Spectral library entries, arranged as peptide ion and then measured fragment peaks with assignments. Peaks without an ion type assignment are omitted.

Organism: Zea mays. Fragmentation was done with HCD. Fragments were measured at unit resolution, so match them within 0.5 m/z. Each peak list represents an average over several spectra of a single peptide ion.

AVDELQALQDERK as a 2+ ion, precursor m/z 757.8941
432.30 (44) <y3>
628.46 (9) <a6>
658.41 (16) <y5-NH3>
727.51 (22) <b7>
788.51 (57) <y6>
841.59 (14) <y7-H2O>
859.57 (100) <y7>
860.55 (33) <y7+i>
969.56 (17) <y8-H2O>
987.62 (85) <y8>
988.69 (28) <y8+i>
1100.71 (33) <y9>
1229.75 (12) <y10>
1344.73 (28) <y11>
Confidence in the match: confident

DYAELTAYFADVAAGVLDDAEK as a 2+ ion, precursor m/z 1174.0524
147.16 (30) <y1>
251.18 (49) <a2>
258.16 (33) <y2-H2O>
279.13 (59) <b2>
347.23 (32) <y3>
350.26 (60) <b3>
451.33 (28) <a4>
462.34 (59) <y4>
479.22 (63) <b4>
560.36 (27) <y5-NH3>
577.40 (46) <y5>
675.42 (29) <b6-H2O>
690.42 (97) <y6>
691.45 (35) <y6+i>
746.40 (39) <b7-H2O>
789.53 (36) <y7>
846.51 (100) <y8>
847.56 (37) <y8+i>
909.51 (27) <b8-H2O>
917.57 (88) <y9>
918.63 (30) <y9+i>
988.61 (86) <y10>
989.54 (53) <y10+i>
1087.77 (54) <y11>
1202.66 (49) <y12>
1203.64 (38) <y12+i>
1273.70 (87) <y13>
1274.67 (51) <y13+i>
1420.86 (96) <y14>
1421.87 (59) <y14+i>
1583.85 (62) <y15>
1584.85 (38) <y15+i>
1654.96 (31) <y16>
Confidence in the match: confident

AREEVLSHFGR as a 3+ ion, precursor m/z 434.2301
175.22 (29) <y1>
211.23 (13) <b2-NH3>
215.18 (8) <y2-NH3>
228.23 (7) <b2>
232.26 (21) <y2>
258.75 (45) <y4²⁺>
302.33 (13) <y5²⁺>
329.31 (4) <a3>
340.23 (5) <b3-NH3>
357.27 (8) <b3>
362.28 (10) <y3-NH3>
379.32 (84) <y3>
380.27 (11) <y3+i>
428.36 (8) <prec-H2O³⁺>
458.34 (22) <a4>
469.27 (6) <b4-NH3>
486.33 (100) <b4>
487.30 (18) <b4+i>
516.36 (38) <y4>
517.36 (7) <y4+i>
568.33 (4) <b5-NH3>
585.41 (90) <b5>
586.39 (22) <b5+i>
603.43 (60) <y5>
604.37 (14) <y5+i>
698.47 (26) <b6>
716.49 (13) <y6>
767.51 (20) <b7-H2O>
785.54 (23) <b7>
786.50 (6) <b7+i>
Confidence in the match: confident